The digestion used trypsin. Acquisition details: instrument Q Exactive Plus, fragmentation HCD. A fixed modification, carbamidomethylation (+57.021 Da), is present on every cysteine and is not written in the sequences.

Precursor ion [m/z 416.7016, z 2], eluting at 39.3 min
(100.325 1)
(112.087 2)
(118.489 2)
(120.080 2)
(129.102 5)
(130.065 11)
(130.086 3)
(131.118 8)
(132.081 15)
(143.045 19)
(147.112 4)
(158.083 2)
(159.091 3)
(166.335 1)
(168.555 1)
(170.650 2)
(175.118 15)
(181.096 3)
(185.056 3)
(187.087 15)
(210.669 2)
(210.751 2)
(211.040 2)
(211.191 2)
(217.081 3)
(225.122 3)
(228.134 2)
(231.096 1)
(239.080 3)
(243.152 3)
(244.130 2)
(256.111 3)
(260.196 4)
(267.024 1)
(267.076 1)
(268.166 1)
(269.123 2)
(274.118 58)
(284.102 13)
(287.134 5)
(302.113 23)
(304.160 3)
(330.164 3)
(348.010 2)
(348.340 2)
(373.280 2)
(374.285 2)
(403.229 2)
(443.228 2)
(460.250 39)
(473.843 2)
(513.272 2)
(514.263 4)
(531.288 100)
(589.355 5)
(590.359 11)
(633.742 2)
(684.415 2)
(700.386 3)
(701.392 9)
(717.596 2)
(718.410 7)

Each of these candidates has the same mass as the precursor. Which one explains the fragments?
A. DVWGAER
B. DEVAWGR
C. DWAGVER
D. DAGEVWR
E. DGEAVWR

Answer: C

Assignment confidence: almost certain
Annotation:
112.087 R-NH3 immonium
159.091 W immonium
175.118 y1
228.134 int(AGV)
274.118 a2
284.102 b2-H2O
287.134 y2-NH3
302.113 b2
304.160 y2
403.229 y3
443.228 y4-NH3
460.250 y4
513.272 y5-H2O
514.263 y5-NH3
531.288 y5